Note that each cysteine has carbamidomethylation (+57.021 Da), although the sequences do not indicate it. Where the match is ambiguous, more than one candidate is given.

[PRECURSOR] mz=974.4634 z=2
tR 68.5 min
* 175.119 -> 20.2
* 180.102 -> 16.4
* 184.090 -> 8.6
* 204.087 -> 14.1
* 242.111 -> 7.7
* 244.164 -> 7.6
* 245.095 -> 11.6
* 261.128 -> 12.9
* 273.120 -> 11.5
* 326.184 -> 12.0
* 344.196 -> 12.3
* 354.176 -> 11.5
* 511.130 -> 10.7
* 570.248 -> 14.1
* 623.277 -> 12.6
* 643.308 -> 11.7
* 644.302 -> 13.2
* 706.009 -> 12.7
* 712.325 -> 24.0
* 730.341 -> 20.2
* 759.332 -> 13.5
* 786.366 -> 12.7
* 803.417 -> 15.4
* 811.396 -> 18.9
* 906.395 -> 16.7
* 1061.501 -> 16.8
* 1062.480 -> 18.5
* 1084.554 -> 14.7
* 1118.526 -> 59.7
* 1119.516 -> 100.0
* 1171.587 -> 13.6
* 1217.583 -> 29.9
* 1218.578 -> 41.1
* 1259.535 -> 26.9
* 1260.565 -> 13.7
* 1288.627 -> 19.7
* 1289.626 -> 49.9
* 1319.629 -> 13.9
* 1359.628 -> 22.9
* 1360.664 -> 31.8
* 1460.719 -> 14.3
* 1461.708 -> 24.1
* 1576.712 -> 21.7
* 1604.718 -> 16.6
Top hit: GTGGVDTAAVGGVFDVSN[Ammonia-loss]ADR
Estimated confidence: 0.70
Observed mass: 1946.912 Da
What each peak is: 175.119 is y1, 273.120 is b4, 354.176 is b5-H2O, 570.248 is b7-H2O, 644.302 is y6, 712.325 is b9-H2O, 730.341 is b9, 759.332 is y7, 811.396 is b10-H2O, 906.395 is y8, 1062.480 is y10, 1119.516 is y11, 1171.587 is b14-H2O, 1218.578 is y12, 1289.626 is y13, 1360.664 is y14, 1461.708 is y15, 1576.712 is y16

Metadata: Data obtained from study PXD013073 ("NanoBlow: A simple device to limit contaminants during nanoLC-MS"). Sampled organism(s): Mus musculus. Conditions of this sample: material: brain tryptic digest; dose: 100 ng peptide injected. Digestion of the proteins employed trypsin. Mass spectrometer: Q Exactive. Fragmentation method: HCD.